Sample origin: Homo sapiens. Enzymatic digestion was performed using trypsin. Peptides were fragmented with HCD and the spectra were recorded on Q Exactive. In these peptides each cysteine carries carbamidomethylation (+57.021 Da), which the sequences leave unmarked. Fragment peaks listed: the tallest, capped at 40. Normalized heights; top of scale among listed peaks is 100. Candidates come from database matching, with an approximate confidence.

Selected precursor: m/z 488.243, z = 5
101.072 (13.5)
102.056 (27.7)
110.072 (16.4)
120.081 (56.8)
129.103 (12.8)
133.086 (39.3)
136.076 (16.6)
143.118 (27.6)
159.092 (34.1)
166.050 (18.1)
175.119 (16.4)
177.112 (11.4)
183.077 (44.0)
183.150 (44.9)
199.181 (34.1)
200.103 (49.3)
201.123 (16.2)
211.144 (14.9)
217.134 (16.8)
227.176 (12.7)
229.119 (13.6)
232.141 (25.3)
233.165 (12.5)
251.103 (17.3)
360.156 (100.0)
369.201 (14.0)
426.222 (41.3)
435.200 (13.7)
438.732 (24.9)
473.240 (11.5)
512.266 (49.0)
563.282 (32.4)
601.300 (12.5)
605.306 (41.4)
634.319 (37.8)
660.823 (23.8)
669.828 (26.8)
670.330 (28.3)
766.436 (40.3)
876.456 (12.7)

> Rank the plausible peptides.
AQPFDLQEAVEWFK[GG]AHGHGR
How sure: confident

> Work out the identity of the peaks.
imm Q: 101.07
imm E: 102.06
imm H: 110.07
imm F: 120.08
imm W: 159.09
y1: 175.12
b2-NH3: 183.08
b2: 200.10
internal-DL-CO: 201.12
internal-DL: 229.12
y2: 232.14
internal-PFD: 360.16
y3: 369.20
y4: 426.22
y7^2+: 438.73
internal-PFDL: 473.24
y8^2+: 512.27
y5: 563.28
internal-PFDLQ: 601.30
y9^2+: 605.31
y6: 634.32
y10-H2O^2+: 660.82
y10^2+: 669.83
y10^2+ isotope: 670.33
y7: 876.46

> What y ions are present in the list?
y1, y2, y3, y4, y5, y6, y7, y8, y9 and y10.

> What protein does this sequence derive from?
Short-chain dehydrogenase/reductase family 42E member 1 (SDR42E1, Q8WUS8), residues 338 to 357.

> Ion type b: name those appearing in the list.
b2.

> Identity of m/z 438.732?
m/z 438.732 is assigned as y7^2+, that is, the last 7 residues (KAHGHGR), charge 2+.